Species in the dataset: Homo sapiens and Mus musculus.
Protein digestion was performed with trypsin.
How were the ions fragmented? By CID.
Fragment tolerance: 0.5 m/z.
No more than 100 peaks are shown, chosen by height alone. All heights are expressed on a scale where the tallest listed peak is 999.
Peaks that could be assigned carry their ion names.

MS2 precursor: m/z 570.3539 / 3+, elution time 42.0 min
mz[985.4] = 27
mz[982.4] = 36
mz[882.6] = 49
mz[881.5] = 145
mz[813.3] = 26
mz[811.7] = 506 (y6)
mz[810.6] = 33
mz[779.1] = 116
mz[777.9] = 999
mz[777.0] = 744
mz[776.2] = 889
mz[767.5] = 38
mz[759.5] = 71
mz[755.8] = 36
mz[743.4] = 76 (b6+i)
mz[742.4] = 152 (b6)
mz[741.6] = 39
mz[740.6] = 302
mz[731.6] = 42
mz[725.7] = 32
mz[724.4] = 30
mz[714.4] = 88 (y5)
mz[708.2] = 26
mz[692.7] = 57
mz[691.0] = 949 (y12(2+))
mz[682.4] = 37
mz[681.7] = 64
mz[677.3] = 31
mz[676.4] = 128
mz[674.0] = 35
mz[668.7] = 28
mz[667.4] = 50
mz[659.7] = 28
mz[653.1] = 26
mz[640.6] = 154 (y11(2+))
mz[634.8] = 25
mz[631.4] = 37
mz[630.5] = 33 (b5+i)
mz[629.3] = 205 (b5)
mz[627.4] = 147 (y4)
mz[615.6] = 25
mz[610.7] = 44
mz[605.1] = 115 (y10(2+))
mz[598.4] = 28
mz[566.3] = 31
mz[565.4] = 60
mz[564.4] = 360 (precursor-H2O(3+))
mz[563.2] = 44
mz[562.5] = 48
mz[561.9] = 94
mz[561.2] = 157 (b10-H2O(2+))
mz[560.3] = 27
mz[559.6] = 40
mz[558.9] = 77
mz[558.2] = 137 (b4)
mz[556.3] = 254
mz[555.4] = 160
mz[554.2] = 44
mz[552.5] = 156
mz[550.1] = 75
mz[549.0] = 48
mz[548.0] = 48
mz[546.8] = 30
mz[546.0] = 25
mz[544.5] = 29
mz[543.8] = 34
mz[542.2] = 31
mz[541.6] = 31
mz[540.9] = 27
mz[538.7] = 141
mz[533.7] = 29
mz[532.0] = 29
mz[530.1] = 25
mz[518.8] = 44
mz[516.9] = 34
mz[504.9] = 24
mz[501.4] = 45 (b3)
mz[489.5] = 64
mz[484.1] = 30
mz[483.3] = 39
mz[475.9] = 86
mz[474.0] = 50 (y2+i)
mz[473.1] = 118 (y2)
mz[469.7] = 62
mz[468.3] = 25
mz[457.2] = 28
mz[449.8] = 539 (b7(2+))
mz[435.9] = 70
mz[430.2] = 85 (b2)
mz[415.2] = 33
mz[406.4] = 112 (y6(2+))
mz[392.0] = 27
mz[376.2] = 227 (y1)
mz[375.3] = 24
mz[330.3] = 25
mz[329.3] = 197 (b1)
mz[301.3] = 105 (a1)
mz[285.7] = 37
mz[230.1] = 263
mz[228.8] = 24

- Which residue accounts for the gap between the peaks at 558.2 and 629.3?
  The spacing of 71.1 matches alanine (A), whose residue mass is 71.0.

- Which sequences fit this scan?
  {"(tmt)-VTAGALRPSGPPK(tmt)": "99%"}